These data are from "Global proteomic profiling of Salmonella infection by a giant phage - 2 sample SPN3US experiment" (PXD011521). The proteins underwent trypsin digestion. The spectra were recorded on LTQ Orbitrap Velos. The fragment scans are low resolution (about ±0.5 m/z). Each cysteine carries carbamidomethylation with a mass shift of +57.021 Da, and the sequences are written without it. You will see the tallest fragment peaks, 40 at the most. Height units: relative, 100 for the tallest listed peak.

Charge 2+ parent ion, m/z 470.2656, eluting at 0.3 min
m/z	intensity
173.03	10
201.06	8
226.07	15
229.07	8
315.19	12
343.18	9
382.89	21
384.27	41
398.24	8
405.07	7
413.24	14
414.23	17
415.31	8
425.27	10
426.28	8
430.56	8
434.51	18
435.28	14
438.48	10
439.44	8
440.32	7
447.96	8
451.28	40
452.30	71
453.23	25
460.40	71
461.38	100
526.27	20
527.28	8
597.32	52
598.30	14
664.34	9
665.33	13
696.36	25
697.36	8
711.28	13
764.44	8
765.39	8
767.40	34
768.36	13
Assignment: ATAVAIHEK [99%]
Modifications: none; Formula: C41H70N12O13; Precursor mass error: -2.0 ppm; Matched intensity: 50%
Peak labels: 173.03 = b2, 226.07 = b3-18, 315.19 = a4, 343.18 = b4, 384.27 = y7^2, 413.24 = y3, 414.23 = b5, 461.38 = p-18^2, 526.27 = y4, 527.28 = b6, 597.32 = y5, 598.30 = y5 13C, 664.34 = b7, 696.36 = y6, 697.36 = y6 13C, 767.40 = y7, 768.36 = y7 13C